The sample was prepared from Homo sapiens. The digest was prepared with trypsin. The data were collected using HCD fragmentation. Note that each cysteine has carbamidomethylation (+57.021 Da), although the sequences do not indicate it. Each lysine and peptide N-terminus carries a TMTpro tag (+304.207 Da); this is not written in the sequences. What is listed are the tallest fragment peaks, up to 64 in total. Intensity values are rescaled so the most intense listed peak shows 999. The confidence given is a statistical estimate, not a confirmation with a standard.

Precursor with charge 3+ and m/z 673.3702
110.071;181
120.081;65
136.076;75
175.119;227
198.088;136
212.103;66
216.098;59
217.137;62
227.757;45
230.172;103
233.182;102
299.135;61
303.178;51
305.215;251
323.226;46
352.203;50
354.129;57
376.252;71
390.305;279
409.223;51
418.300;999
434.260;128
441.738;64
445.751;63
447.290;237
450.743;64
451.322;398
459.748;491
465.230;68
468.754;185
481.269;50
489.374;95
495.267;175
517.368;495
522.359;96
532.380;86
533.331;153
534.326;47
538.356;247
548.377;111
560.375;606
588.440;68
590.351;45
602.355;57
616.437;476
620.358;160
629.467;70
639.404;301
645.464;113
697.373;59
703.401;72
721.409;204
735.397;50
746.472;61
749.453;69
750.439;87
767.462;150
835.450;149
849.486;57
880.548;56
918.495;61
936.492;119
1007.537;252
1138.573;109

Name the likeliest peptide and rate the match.
EVSTNTAMIQTSK, 0.90

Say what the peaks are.
305.215 (tag ion) | 434.260 (b1) | 451.322 (y1) | 533.331 (b2) | 538.356 (y2) | 602.355 (b3-H2O) | 620.358 (b3) | 639.404 (y3) | 703.401 (b4-H2O) | 721.409 (b4) | 749.453 (y4-H2O) | 750.439 (y4-NH3) | 767.462 (y4) | 835.450 (b5) | 880.548 (y5) | 918.495 (b6-H2O) | 936.492 (b6) | 1007.537 (b7) | 1138.573 (b8)

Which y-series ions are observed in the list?
y1, y2, y3, y4 and y5.

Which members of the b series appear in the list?
b1, b2, b3, b4, b5, b6, b7 and b8.